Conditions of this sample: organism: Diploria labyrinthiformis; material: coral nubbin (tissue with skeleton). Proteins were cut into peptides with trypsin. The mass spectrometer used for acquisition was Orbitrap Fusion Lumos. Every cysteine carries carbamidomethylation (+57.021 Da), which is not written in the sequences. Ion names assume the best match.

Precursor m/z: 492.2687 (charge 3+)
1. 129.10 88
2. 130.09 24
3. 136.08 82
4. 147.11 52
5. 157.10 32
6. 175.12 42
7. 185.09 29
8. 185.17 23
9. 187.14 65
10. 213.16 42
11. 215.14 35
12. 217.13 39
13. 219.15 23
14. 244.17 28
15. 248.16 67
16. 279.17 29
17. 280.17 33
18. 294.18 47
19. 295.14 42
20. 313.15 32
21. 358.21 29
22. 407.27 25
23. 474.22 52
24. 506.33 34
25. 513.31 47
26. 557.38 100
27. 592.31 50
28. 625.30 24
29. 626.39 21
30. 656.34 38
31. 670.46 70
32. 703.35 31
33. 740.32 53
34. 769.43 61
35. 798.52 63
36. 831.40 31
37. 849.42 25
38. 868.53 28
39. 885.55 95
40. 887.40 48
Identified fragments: 147.11 y1 +K, 244.17 y2 +P, 358.21 y4 +GG, 592.31 y6 +SF, 849.42 y8 +EQ, 513.31 b5, 626.39 b6 +I, 129.10 y1-H2O, 130.09 y1-NH3, 703.35 y7-NH3, 831.40 y8-H2O, 656.34 b13-NH3++
Peptide matches:
1. GKN(+0.98)VIIEQSFGGPK (very likely, 85%)
Chemical formula: C66H107N17O21 | Calculated mass: 1473.7827 Da | Share of listed intensity explained: 26% | Backbone bonds with an ion: 6 of 13 | Measured neutral mass: 1473.784 Da